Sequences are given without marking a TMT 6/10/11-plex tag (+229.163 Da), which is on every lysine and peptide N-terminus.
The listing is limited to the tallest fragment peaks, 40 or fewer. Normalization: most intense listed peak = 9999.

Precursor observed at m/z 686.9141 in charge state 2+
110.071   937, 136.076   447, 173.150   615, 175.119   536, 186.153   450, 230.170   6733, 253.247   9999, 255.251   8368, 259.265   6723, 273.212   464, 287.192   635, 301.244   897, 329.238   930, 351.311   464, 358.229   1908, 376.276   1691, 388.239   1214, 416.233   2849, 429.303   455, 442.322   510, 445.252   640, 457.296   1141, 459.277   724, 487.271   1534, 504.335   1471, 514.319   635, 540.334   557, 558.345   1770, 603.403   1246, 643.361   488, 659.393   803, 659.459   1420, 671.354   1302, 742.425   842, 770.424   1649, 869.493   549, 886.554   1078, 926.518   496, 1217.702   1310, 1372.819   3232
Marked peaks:
376.276 y1
504.335 y3
603.403 y4
886.554 y7
287.192 b1
416.233 b2
487.271 b3
671.354 b5
770.424 b6
869.493 b7
926.518 b8
429.303 y2-H2O
388.239 a2
459.277 a3
643.361 a5
742.425 a6
1372.819 precursor
230.170 tag ion
Top hit: GEAPSVVGAK
Certainty: secure
Modifications: only the fixed ones
Chemical formula: C55[13C]8H107N13[15N]2O18
Mass error: +0.6 ppm
Matched intensity: 40%
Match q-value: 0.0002
Precursor neutral mass: 1371.814 Da
Residues whose order the peaks leave open: P4-S5

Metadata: The sample was obtained from Lathyrus oleraceus subsp. oleraceus. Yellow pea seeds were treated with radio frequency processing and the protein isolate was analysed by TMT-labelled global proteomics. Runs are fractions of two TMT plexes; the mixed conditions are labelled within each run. The proteins had been digested by trypsin. What were the spectra measured on? Q Exactive.